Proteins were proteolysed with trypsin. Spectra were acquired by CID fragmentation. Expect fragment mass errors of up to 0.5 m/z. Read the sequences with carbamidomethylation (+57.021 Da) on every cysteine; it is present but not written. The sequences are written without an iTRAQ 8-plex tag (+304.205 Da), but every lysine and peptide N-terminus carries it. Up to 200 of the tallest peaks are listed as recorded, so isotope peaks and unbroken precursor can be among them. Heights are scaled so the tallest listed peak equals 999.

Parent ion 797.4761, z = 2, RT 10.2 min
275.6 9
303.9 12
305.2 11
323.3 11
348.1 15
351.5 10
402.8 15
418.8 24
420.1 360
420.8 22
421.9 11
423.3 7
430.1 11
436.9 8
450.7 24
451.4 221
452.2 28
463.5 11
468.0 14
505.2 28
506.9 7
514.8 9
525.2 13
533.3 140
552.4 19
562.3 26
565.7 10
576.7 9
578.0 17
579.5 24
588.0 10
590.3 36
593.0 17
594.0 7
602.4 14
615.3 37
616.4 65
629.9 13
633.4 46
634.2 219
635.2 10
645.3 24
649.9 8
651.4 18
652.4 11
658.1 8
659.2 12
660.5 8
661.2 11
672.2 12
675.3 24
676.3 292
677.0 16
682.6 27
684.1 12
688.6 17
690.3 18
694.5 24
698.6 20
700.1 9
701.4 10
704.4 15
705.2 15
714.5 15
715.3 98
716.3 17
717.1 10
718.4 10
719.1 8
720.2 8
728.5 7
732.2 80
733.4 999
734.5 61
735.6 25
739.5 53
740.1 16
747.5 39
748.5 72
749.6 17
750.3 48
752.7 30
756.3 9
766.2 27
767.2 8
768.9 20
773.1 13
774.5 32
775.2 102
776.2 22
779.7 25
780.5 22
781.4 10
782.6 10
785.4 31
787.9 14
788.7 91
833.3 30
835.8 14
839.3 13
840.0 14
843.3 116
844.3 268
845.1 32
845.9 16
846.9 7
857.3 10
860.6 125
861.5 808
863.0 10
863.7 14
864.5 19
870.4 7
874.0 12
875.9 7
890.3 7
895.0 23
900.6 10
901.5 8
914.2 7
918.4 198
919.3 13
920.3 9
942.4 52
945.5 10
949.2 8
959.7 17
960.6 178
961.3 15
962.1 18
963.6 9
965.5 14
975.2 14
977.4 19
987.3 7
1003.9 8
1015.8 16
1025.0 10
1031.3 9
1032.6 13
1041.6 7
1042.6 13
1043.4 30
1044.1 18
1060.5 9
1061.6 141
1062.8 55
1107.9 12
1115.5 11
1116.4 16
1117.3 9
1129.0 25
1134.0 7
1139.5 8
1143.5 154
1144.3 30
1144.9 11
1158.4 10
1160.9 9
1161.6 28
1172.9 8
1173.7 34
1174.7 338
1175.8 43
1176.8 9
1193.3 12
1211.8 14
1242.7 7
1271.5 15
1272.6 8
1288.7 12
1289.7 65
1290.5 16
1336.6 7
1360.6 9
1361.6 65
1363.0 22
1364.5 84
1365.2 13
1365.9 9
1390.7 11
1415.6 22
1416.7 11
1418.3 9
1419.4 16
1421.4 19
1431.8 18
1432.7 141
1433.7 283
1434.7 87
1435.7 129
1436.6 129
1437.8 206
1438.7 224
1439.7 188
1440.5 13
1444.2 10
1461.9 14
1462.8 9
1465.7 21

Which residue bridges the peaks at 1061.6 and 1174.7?
A difference of 113.1 is observed; it matches leucine or isoleucine (L/I), residue mass 113.1.

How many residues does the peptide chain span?
The peptide has 9 residues.

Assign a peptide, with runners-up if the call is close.
DITVQGPQK (99%)

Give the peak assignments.
451.4 [y1]; 676.3 [y3]; 733.4 [y4]; 861.5 [y5]; 960.6 [y6]; 1061.6 [y7]; 1174.7 [y8]; 420.1 [b1]; 533.3 [b2]; 634.2 [b3]; 918.4 [b6]; 1143.5 [b8]; 562.3 [y2-NH3]; 616.4 [b3-H2O]; 715.3 [b4-H2O]; 843.3 [b5-H2O]; 505.2 [a2]; 788.7 [precursor-H2O++]; 635.2 [b3 iso1]; 716.3 [b4-H2O iso1]; 734.5 [y4 iso1]; 919.3 [b6 iso1]; 1062.8 [y7 iso1]; 1175.8 [y8 iso1]